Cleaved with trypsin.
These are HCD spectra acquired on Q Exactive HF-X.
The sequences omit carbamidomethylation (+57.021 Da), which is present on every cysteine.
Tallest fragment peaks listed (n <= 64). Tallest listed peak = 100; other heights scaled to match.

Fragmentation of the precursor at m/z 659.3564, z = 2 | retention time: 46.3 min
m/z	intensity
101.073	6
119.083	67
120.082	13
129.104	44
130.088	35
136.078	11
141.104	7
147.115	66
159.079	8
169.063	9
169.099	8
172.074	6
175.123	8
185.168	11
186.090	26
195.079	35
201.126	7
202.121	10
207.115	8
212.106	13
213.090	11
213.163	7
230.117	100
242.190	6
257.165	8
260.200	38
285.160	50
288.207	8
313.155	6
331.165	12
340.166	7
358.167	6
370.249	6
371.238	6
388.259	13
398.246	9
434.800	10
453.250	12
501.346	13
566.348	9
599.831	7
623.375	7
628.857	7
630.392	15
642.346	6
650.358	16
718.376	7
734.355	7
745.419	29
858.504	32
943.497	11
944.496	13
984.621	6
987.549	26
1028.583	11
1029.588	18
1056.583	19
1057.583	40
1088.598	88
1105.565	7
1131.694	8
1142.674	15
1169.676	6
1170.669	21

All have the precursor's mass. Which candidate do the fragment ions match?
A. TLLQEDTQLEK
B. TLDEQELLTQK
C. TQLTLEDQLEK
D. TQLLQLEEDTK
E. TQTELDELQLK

E

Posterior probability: 0.99
Annotation: 147.115 [y1 +K]; 260.200 [y2 +L]; 388.259 [y3 +Q]; 501.346 [y4 +L]; 630.392 [y5 +E]; 745.419 [y6 +D]; 858.504 [y7 +L]; 987.549 [y8 +E]; 1088.598 [y9 +T]; 230.117 [b2 +TQ]; 331.165 [b3 +T]; 129.104 [y1-H2O]; 130.088 [y1-NH3]; 242.190 [y2-H2O]; 370.249 [y3-H2O]; 371.238 [y3-NH3]; 599.831 [y10-H2O++]; 212.106 [b2-H2O]; 213.090 [b2-NH3]; 313.155 [b3-H2O]; 202.121 [a2]; 650.358 [precursor-H2O++]; 358.167 [int ELD]; 101.073 [imm. Q]